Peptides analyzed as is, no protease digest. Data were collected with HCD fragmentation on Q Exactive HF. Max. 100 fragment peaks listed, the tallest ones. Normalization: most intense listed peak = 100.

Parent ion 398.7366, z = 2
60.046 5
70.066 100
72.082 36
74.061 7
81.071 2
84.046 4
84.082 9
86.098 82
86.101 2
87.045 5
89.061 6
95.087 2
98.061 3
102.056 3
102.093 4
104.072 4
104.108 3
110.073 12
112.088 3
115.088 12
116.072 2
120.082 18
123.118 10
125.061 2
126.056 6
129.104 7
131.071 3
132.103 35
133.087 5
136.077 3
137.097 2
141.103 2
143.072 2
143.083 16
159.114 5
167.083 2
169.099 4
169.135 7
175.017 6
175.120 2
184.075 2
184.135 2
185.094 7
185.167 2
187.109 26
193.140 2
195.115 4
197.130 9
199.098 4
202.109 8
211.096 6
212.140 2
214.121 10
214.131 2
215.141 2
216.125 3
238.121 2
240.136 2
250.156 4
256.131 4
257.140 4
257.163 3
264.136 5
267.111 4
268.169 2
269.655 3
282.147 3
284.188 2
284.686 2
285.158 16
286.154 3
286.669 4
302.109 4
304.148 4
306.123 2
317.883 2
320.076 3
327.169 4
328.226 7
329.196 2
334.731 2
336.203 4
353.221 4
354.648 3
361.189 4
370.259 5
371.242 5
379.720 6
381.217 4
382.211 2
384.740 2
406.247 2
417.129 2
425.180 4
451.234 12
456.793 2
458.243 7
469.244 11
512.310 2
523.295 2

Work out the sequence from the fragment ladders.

Precursor m/z 398.7366, charge 2+, neutral mass 795.459 Da.

y series | from C-terminus | start H2O + H+ (19.018):
y1 132.103: +113.085 = L/I
y3 328.226: +196.123 = a gap that could be P + V
y5 512.310: +184.084 = a gap that could be P + S
The gap from the last y ion to the whole peptide (MH+) is 284.16, which corresponds to a gap that could be Q + R

Start at 1.007 (a proton) and follow the b series from the N-terminus:
b2 143.083: +142.076 = tentatively A + A
b3 214.121: +71.038 = A
b4 285.158: +71.037 = A
b5 382.211: +97.053 = P
b6 469.244: +87.033 = S
Last b ion to whole peptide (MH+, less water): 309.21 = a gap (residues unknown)

That gives [142.076]AAPS[196.123]L; these steps do not settle the rest. Any L could be I.

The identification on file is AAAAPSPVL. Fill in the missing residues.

Gap 142.076 -> AA (142.074)
Gap 196.123 -> PV (196.121)
Calculated mass 795.449 Da; observed 795.459 Da.

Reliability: 99%
Assignments: imm S at 60.046 | imm P at 70.066 | imm V at 72.082 | imm L/I at 86.098 | a2 at 115.088 | y1 at 132.103 | int(AP-CO) at 141.103 | b2 at 143.083 | int(PS-H2O) at 167.083 | int(AP) at 169.099 | int(PV-CO) at 169.135 | int(PS) at 185.094 | int(PV) at 197.130 | b3 at 214.121 | int(APS-H2O) at 238.121 | int(AAP) at 240.136 | int(APS) at 256.131 | a4 at 257.163 | int(PSP-H2O) at 264.136 | int(PSP) at 282.147 | b4 at 285.158 | int(AAPS) at 327.169 | y3 at 328.226 | int(PSPV) at 381.217 | b5 at 382.211 | b6-H2O at 451.234 | b6 at 469.244 | y5 at 512.310